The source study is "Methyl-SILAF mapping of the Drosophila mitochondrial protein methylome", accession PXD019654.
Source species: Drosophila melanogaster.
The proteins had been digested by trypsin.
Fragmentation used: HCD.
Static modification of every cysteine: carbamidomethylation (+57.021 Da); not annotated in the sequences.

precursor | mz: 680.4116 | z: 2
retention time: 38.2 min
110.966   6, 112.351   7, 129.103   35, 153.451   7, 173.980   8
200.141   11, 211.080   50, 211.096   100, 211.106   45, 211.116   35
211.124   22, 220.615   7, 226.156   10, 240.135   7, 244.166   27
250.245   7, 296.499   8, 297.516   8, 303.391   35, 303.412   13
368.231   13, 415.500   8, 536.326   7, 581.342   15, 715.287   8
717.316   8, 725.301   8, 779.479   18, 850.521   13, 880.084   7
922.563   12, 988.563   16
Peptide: KPAAAAAPAPAAKPK [90%]
PTMs: none
Formula: C62H106N18O16
Calculated monoisotopic mass: 1358.8034 Da
Explained intensity: 25%
Bond coverage: 6 of 14
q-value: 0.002
From protein: MICOS complex subunit Mic60 (Mitofilin, P91928)
Protein positions: 201-215
Measured neutral mass: 1358.809 Da
Stretches of unproven order: K1-P2, P8-A12, P14-K15
Peak identities: 129.103 y1-H2O, 226.156 b2, 244.166 y2, 368.231 b4, 581.342 b7, 779.479 y8, 850.521 y9, 988.563 b12